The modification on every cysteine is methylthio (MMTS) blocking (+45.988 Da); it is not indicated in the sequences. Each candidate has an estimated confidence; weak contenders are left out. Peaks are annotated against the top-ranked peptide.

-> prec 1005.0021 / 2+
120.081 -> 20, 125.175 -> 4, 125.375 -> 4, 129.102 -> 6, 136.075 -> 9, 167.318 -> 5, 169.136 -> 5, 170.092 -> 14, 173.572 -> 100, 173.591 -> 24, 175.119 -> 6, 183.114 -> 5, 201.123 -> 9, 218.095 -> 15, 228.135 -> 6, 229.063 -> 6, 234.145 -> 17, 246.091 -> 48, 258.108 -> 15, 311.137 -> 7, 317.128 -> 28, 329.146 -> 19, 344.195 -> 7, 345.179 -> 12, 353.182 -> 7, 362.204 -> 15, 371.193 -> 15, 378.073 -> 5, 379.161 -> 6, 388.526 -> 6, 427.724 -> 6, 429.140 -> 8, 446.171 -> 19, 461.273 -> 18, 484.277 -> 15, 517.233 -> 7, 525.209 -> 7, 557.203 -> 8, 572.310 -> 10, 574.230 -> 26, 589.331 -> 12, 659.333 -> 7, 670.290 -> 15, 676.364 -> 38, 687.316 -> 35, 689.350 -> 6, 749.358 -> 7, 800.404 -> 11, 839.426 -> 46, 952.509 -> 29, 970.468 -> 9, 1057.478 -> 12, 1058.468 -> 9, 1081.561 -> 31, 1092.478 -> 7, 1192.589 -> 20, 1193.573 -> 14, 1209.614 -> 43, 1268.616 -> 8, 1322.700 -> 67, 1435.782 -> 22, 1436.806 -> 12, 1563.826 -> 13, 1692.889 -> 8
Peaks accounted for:
234.145: y2
362.204: y3
461.273: y4
589.331: y5
676.364: y6
839.426: y7
952.509: y8
1081.561: y9
1209.614: y10
1322.700: y11
1435.782: y12
1563.826: y13
1692.889: y14
246.091: b2
317.128: b3
446.171: b4
574.230: b5
687.316: b6
800.404: b7
129.102: y1-H2O
344.195: y3-H2O
345.179: y3-NH3
572.310: y5-NH3
659.333: y6-NH3
1192.589: y10-NH3
229.063: b2-NH3
429.140: b4-NH3
557.203: b5-NH3
670.290: b6-NH3
218.095: a2
228.135: int QV
258.108: int EQ
311.137: int AEQ-H2O
329.146: int AEQ
353.182: int EQI-H2O
371.193: int EQI
379.161: int YSQ
484.277: int EQII
136.075: imm(Y)
Best hit: NMAEQIIQEIYSQVQSK
Confidence: 99%
Formula: C86H141N23O30S
Calculated monoisotopic mass: 2007.9935 Da
Mass error: -1.9 ppm
Bonds covered: 14 of 16
Protein's organism: Mus musculus
Neutral mass: 2007.990 Da

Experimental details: The sample material stems from Mus musculus. Sample details: material: lacrimal gland; strain: NOR/LtJ (NOD-derived); health: Sjögren's disease model (dry eye); time: 38 weeks of age; extract: urea lysate, S-Trap tryptic digest. Digestion protease: trypsin. Data were collected with HCD fragmentation on Orbitrap Fusion ETD.